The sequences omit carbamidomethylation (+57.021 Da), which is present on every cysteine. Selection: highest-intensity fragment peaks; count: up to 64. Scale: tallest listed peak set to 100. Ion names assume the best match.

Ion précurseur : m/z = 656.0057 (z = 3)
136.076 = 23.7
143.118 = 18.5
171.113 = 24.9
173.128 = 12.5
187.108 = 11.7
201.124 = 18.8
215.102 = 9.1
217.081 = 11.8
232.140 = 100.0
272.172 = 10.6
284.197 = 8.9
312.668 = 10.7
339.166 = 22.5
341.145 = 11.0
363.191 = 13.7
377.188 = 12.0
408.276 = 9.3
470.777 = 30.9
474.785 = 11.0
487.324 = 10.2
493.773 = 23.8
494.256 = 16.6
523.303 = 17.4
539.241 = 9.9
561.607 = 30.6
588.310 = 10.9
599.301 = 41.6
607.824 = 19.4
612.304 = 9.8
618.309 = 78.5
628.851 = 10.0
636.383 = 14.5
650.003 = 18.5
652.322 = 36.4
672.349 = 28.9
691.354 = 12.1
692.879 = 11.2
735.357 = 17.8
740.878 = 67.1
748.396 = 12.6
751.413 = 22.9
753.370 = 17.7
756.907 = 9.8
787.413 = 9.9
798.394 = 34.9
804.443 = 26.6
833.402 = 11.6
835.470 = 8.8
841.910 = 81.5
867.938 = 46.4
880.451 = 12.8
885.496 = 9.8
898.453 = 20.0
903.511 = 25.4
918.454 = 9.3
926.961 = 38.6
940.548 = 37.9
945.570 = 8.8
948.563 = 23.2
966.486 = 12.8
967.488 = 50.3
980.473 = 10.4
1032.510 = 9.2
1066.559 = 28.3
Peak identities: {"y(2)": 232.14, "y(5)": 588.31, "y(8)²⁺": 493.77, "y(10)²⁺": 607.82, "y(11)²⁺": 672.35, "y(12)²⁺": 740.88, "y(13)²⁺": 798.39, "y(14)²⁺": 841.91, "y(14)³⁺": 561.61, "y(15)²⁺": 898.45, "y(15)³⁺": 599.30, "y(16)²⁺": 926.96, "y(16)³⁺": 618.31, "b(2)": 171.11, "b(3)": 284.20, "b(9)": 980.47, "b(15)²⁺": 867.94, "y(14)-NH3²⁺": 833.40, "y(16)-NH3²⁺": 918.45, "a(2)": 143.12, "precursor-H2O³⁺": 650.00}
First choice: LGLSDHEIDRLELQN(deam)GR, 99%
PTMs: deamidation on N15
Precursor error: +1.9 ppm
Matched intensity: 50%
Bonds covered: 10 of 16
Residues the ladder does not order: I8-D9, R10-E12, L13-N15, G16-R17

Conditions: Source organism: Homo sapiens. Experimental condition: strain: A549; material: cells; treatment: TNF-alpha; extract: FLAG-TNF receptor complex pull-down, in-gel digestion; method: SILAC labelling; fraction: 3. Peptides were generated by digestion with trypsin. How were the ions fragmented? By HCD.